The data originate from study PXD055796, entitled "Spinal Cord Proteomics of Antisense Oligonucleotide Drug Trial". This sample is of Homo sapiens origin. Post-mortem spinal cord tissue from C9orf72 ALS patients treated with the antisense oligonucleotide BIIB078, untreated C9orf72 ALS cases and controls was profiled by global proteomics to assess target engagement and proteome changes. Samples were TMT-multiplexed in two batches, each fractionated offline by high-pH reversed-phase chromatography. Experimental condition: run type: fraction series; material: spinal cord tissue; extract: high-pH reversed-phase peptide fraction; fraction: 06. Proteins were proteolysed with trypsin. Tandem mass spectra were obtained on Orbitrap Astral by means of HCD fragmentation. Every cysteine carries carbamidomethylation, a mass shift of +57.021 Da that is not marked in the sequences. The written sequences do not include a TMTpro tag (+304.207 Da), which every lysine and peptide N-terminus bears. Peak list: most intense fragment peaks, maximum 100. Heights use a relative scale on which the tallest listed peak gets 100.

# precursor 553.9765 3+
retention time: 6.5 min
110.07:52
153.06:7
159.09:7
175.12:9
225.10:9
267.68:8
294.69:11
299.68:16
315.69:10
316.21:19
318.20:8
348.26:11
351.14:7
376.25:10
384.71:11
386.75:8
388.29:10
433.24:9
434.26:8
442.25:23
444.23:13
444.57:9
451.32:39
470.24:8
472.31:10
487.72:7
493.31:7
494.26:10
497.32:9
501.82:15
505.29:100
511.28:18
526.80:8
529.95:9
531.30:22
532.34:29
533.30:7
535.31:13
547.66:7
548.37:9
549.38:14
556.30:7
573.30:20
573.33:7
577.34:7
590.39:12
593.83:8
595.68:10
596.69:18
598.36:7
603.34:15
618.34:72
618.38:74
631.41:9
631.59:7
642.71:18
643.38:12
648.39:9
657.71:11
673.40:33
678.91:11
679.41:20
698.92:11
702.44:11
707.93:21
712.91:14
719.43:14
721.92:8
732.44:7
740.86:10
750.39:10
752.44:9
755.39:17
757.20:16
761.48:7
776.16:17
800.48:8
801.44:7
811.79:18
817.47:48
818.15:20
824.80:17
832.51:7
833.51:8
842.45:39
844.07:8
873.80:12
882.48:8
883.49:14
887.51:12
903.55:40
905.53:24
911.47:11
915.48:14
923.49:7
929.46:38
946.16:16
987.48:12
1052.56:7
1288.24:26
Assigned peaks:
175.12 y1
531.30 y4
618.34 y5
755.39 y6
929.46 y8
376.25 b1
505.29 b2
618.38 b3
905.53 b6
593.83 b9^2+
800.48 b5-H2O
887.51 b6-H2O
556.30 b8-H2O^2+
348.26 a1
444.23 int SGLW
110.07 H immonium
159.09 W immonium
Best candidate: AELLSSHSGLWR (99%)
Formula: C68[13C]7H119N19[15N]2O21
Theoretical neutral mass: 1658.9065 Da
Share of listed intensity explained: 30%
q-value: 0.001
Protein match: Transmembrane protein 235 (TMEM235, A6NFC5)
Location: 49-60
Taxon: Homo sapiens
Precursor neutral mass: 1658.908 Da
Residues whose order the peaks leave open: L10-W11